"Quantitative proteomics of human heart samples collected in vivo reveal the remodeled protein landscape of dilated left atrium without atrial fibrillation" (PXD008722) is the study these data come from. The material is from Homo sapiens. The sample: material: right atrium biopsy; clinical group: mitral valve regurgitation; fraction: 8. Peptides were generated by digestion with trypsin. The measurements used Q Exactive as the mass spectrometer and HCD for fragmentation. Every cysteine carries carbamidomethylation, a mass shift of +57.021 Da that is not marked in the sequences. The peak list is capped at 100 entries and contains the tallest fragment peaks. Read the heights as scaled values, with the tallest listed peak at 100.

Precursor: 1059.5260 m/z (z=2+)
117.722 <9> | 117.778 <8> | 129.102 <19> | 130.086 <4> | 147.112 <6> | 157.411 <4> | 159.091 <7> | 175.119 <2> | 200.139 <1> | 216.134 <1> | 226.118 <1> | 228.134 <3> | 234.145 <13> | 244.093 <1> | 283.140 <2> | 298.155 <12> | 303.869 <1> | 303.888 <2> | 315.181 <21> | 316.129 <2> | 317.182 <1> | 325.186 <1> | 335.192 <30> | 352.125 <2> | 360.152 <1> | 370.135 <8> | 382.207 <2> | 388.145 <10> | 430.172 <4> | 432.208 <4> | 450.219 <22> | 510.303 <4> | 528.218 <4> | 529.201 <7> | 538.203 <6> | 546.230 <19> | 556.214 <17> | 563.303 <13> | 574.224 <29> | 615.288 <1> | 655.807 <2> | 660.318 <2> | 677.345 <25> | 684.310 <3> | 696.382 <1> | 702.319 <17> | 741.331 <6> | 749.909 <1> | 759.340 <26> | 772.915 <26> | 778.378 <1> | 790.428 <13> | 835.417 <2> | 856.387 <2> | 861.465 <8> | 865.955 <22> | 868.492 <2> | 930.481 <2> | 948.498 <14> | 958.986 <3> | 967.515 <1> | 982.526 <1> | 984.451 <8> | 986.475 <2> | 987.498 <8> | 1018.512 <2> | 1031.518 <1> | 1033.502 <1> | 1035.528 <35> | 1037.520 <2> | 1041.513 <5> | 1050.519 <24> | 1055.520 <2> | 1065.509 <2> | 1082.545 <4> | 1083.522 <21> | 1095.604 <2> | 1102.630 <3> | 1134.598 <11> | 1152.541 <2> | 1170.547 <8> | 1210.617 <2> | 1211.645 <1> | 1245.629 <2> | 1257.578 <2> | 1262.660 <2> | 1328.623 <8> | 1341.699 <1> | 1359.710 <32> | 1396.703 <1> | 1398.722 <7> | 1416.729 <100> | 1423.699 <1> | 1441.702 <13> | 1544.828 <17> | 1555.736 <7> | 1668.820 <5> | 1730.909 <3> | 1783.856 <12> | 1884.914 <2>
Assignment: GSGGEWKGPQVSSALNLDTSK
Confidence in the match: very strong, 99%
Modifications: none | Monoisotopic mass: 2117.0389 Da | Bond coverage: 19 of 20 | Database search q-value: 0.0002 | Source protein: Neuroblast differentiation-associated protein AHNAK (AHNAK, Q09666) | Protein's organism: Homo sapiens | Precursor neutral mass: 2117.037 Da | Residues the ladder does not order: G1-S2
Ions assigned: y1-H2O 129.102 | y1-NH3 130.086 | y1 147.112 | imm. W 159.091 | int QV-CO 200.139 | y2-H2O 216.134 | int PQ 226.118 | int QV 228.134 | y2 234.145 | int GGE 244.093 | int GPQ 283.140 | int WK 315.181 | int EW 316.129 | y3-H2O 317.182 | int PQV 325.186 | y3 335.192 | a5 360.152 | b5-H2O 370.135 | int GPQV 382.207 | b5 388.145 | int GGEW 430.172 | y4-H2O 432.208 | y4 450.219 | a6 546.230 | b6-H2O 556.214 | y5 563.303 | b6 574.224 | b14-H2O++ 655.807 | y6-NH3 660.318 | y6 677.345 | b7-H2O 684.310 | b7 702.319 | b8-H2O 741.331 | b8 759.340 | y15++ 772.915 | b16++ 778.378 | y7 790.428 | b9 856.387 | y8 861.465 | y16++ 865.955 | y17++ 930.481 | y9 948.498 | y18++ 958.986 | b10 984.451 | b20++ 986.475 | y19++ 987.498 | y10-NH3 1018.512 | y10 1035.528 | prec-H2O++ 1050.519 | a11 1055.520 | b11-H2O 1065.509 | b11 1083.522 | y11 1134.598 | b12-H2O 1152.541 | b12 1170.547 | y12-NH3 1245.629 | b13 1257.578 | y12 1262.660 | b14 1328.623 | y13-H2O 1341.699 | y13 1359.710 | y14-H2O 1398.722 | y14 1416.729 | b15-H2O 1423.699 | b15 1441.702 | y15 1544.828 | b16 1555.736 | b17 1668.820 | y16 1730.909 | b18 1783.856 | b19 1884.914